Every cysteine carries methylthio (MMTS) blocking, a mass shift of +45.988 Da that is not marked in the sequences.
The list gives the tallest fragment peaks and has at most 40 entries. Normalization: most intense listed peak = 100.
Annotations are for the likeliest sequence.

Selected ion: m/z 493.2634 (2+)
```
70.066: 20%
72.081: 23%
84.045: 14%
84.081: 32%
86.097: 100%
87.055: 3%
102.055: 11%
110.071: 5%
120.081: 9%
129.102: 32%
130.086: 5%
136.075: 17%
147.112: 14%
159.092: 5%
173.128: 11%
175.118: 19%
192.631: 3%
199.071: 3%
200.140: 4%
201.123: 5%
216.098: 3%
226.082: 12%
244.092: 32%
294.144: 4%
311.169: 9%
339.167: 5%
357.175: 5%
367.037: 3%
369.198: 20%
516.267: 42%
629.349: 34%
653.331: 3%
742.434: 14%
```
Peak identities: 175.118 is y1, 369.198 is y3, 516.267 is y4, 629.349 is y5, 742.434 is y6, 244.092 is b2, 357.175 is b3, 226.082 is b2-H2O, 339.167 is b3-H2O, 102.055 is a1, 216.098 is a2, 84.045 is immonium E-H2O, 86.097 is immonium L/I, 87.055 is immonium N, 110.071 is immonium H, 120.081 is immonium F
Top hit: ENILFGHR - 99%
Monoisotopic mass: 984.5141 Da
Share of listed intensity explained: 63%
Taxon: Saccharomyces cerevisiae
Order not shown by the fragments: E1-N2, G6-H7

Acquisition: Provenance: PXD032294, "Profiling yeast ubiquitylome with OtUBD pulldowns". The origin of the sample is Saccharomyces cerevisiae. The sample: material: whole cell lysate, affinity pulldown eluate; medium: YPD; time: mid-exponential phase. Enzyme: trypsin. Measurements were performed with Q Exactive as the instrument.